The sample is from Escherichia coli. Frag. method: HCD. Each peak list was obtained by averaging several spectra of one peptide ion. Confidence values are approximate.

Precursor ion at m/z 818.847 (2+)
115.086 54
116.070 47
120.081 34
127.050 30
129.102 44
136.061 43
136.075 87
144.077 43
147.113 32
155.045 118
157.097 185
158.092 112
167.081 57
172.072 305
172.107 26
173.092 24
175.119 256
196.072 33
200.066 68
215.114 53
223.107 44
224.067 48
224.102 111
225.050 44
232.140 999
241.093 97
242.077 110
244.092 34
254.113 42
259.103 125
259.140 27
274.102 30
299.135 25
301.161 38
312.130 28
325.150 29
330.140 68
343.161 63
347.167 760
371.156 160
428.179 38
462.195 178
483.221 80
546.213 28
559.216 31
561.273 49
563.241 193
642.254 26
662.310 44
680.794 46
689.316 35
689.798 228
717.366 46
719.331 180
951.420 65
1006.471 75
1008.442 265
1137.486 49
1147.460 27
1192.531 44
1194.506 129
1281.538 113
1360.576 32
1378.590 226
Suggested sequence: NGSPSGEGMTGVTN[Deamidated]N[Deamidated]GR, almost certain, 99%
Molecular formula: C62H101N21O29S
Theoretical neutral mass: 1635.6795 Da
Matched intensity: 79%
Bonds covered: 14 of 16
Annotated peaks: int GV-CO at 129.102; a2 at 144.077; b2-NH3 at 155.045; int GV at 157.097; y1-NH3 at 158.092; b2 at 172.072; y1 at 175.119; y2-NH3 at 215.114; y2 at 232.140; b3-H2O at 241.093; b3-NH3 at 242.077; int GEG at 244.092; b3 at 259.103; int SGE at 274.102; y3-NH3 at 330.140; y3 at 347.167; int PSGE at 371.156; int PSGEG at 428.179; y4 at 462.195; y5-NH3 at 546.213; int PSGEGM at 559.216; y5 at 563.241; y6 at 662.310; y14-H2O^2+ at 680.794; y14^2+ at 689.798; y7 at 719.331; y9 at 951.420; y10 at 1008.442; y11 at 1137.486; y12 at 1194.506; y13 at 1281.538; y14-H2O at 1360.576; y14 at 1378.590